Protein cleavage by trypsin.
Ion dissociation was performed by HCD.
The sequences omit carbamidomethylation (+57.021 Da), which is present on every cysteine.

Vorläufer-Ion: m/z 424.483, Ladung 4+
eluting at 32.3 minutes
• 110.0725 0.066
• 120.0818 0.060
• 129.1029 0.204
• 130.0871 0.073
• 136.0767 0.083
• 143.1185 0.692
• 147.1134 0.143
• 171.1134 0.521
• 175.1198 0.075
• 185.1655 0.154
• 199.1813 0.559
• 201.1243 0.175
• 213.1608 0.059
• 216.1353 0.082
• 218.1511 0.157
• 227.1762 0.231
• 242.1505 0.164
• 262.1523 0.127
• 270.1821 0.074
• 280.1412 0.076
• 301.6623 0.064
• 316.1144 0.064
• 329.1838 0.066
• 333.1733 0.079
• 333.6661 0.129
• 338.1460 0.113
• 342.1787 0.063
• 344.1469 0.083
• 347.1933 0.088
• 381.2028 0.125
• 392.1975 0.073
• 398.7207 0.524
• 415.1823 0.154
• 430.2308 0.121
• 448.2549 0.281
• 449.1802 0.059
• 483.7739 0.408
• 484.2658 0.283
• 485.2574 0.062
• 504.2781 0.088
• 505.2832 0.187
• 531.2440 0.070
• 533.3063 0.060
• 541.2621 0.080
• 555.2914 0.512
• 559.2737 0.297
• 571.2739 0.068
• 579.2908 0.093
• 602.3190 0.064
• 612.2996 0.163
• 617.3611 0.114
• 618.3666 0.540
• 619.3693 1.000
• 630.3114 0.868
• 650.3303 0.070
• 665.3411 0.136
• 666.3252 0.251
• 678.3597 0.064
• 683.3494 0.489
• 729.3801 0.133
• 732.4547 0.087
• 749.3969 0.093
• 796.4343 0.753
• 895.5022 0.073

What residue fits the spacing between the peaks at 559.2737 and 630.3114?
The separation is 71.0377, consistent with alanine (A) at residue mass 71.0371.

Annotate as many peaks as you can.
| m/z | ion |
|---|---|
| 147.1134 | y1 +K |
| 218.1511 | y2 +A |
| 347.1933 | y3 +Q(+0.98) |
| 555.2914 | y5 +AH |
| 683.3494 | y6 +Q |
| 342.1787 | y6++ |
| 796.4343 | y7 +L |
| 398.7207 | y7++ |
| 895.5022 | y8 +V |
| 448.2549 | y8++ |
| 483.7739 | y9++ +A |
| 533.3063 | y10++ +V |
| 216.1353 | b2 +SK |
| 430.2308 | b4 +VD |
| 559.2737 | b5 +E |
| 280.1412 | b5++ |
| 630.3114 | b6 +A |
| 729.3801 | b7 +V |
| 129.1029 | y1-H2O |
| 130.0871 | y1-NH3 |
| 201.1243 | y2-NH3 |
| 329.1838 | y3-H2O |
| 666.3252 | y6-NH3 |
| 333.6661 | y6-NH3++ |
| 541.2621 | b5-H2O |
| 612.2996 | b6-H2O |
| 392.1975 | b8-NH3++ |
| 602.3190 | a6 |
| 143.1185 | internal-AV-CO |
| 171.1134 | internal-AV |
| 185.1655 | internal-VL-CO |
| 213.1608 | internal-VL |
| 242.1505 | internal-LQ |
| 270.1821 | internal-VAV |
| 316.1144 | internal-DEA |
| 338.1460 | internal-AHQ(+0.98) |
| 344.1469 | internal-VDE |
| 415.1823 | internal-VDEA |
| 110.0725 | imm. H |

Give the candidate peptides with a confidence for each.
- SKVDEAVAVLQAHQ(+0.98)AK	99%